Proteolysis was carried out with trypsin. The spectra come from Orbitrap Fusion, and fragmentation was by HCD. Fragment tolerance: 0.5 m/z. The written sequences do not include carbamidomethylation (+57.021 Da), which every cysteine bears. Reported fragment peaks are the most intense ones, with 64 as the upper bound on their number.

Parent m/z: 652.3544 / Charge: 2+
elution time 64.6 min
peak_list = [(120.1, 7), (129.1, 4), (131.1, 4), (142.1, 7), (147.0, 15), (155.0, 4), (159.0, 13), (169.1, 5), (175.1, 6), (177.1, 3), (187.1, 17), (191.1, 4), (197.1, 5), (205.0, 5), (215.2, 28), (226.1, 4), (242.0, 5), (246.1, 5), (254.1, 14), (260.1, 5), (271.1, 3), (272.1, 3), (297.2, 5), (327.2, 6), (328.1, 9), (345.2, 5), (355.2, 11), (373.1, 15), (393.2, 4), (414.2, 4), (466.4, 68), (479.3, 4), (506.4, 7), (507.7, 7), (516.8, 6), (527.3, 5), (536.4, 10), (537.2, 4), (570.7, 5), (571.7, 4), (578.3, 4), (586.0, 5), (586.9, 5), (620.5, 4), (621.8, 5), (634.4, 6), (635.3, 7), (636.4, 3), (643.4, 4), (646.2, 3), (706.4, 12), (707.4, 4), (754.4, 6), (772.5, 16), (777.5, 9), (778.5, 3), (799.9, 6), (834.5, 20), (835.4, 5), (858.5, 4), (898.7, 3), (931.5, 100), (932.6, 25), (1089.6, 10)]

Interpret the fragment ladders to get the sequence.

For precursor m/z 652.3544 and charge 2+: neutral mass 1302.694 Da.

y ions in order from the C-terminus, measured from water plus a proton (19.018):
y1 175.1: +156.1 = R
y2 246.1: +71.0 = A
y3 393.2: +147.1 = F
y4 506.4: +113.2 = L/I
y5 635.3: +128.9 = E
y6 706.4: +71.1 = A
y7 777.5: +71.1 = A
y8 834.5: +57.0 = G
y9 931.5: +97.0 = P
y11 1089.6: +158.1 = tentatively A + S, or G + T, order unknown
MH+ exceeds the last y ion by 214.1, corresponding to tentatively D + V, or L/I + T, order unknown

The b series is read from the N-terminus and starts from a proton (1.007):
b2 215.2: +214.2 = tentatively D + V, or L/I + T, order unknown
b3 272.1: +56.9 = G
b4 373.1: +101.0 = T
b6 527.3: +154.2 = tentatively G + P, order unknown

Result: <214.2>GTPGAAELFAR, incomplete where a mass is shown. L is written for L/I.

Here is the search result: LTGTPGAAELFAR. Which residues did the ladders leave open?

LT weighs 214.132, for the gap of 214.2.
The peptide's calculated mass is 1302.693 Da.

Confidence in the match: confident
Matched peaks: 175.1 y1, 246.1 y2, 393.2 y3, 506.4 y4, 635.3 y5, 706.4 y6, 777.5 y7, 834.5 y8, 931.5 y9, 466.4 y9 2+, 516.8 y10 2+, 1089.6 y11, 215.2 b2, 272.1 b3, 373.1 b4, 527.3 b6, 536.4 y11-H2O 2+, 197.1 b2-H2O, 254.1 b3-H2O, 355.2 b4-H2O, 187.1 a2, 345.2 a4, 643.4 parent-H2O 2+, 120.1 Imm-F, 636.4 y5 isotope, 707.4 y6 isotope, 778.5 y7 isotope, 835.4 y8 isotope, 932.6 y9 isotope